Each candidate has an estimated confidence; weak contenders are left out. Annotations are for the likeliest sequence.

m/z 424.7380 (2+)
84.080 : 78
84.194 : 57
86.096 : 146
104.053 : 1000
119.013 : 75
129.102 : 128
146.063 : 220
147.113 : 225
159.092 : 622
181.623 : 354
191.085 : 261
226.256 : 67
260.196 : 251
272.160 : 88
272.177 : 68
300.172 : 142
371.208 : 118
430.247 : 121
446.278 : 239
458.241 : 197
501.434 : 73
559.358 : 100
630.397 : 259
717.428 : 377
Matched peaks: 147.113 is y1 +K | 260.196 is y2 +L | 446.278 is y3 +W | 559.358 is y4 +L | 630.397 is y5 +A | 717.428 is y6 +S | 129.102 is y1-H2O | 191.085 is a2 | 272.160 is int(SAL) | 272.177 is int(LW-CO) | 300.172 is int(LW) | 371.208 is int(ALW) | 458.241 is int(SALW) | 84.080 is K-NH3 immonium | 86.096 is L/I immonium | 104.053 is M immonium | 159.092 is W immonium
Hits: {"MSALWLK": 0.99}
Chemical formula: C40H65N9O9S | Monoisotopic mass: 847.4626 Da | Mass error: -1.4 ppm | Matched intensity: 82% | Bonds covered: 6 of 6 | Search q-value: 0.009 | Observed mass: 847.461 Da

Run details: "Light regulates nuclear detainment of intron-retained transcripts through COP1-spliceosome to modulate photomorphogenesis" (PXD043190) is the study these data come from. Sample source (organism): Arabidopsis thaliana. Sample details: genotype: DCS3 overexpression (HA tag); treatment: immunoprecipitation bait DCS3 (HA tag). Proteolysis: trypsin. Acquired on Orbitrap Fusion with HCD.